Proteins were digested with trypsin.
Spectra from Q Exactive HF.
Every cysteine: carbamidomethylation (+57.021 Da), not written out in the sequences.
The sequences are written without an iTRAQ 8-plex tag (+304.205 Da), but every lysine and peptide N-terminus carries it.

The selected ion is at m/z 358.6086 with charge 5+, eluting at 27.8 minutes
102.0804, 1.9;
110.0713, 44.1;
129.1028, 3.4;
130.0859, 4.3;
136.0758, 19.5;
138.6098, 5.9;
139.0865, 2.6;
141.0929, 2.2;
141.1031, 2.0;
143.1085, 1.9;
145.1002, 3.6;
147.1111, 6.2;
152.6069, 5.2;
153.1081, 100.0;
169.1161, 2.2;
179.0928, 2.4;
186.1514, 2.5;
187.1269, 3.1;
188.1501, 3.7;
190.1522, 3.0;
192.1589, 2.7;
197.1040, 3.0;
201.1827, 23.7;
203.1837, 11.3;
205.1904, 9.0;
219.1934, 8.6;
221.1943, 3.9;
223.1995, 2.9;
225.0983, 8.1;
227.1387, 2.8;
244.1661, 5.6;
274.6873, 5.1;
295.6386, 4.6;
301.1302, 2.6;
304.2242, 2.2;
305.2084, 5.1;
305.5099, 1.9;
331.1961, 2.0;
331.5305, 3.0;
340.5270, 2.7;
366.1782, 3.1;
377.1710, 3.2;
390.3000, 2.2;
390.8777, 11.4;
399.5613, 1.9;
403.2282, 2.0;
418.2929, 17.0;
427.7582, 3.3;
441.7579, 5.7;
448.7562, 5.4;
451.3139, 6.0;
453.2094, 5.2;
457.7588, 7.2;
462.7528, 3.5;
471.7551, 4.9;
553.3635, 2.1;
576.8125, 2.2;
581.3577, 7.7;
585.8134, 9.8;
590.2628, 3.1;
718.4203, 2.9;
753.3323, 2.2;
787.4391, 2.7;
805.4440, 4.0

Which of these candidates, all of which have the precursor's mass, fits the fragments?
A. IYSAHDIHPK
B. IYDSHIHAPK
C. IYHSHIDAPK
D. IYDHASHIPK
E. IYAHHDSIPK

Candidate C.

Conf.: 0.99
Matched peaks: imm(H) (110.0713), imm(Y) (136.0758), y2^2 (274.6873), tag ion (305.2084), internal HID (366.1782), a1 (390.3000), b7^3 (390.8777), b4^2 (403.2282), b1 (418.2929), y1 (451.3139), internal SHID (453.2094), b5-18^2 (462.7528), b5^2 (471.7551), a2 (553.3635), b7-18^2 (576.8125), b2 (581.3577), b7^2 (585.8134), b3 (718.4203), b4-18 (787.4391), b4 (805.4440)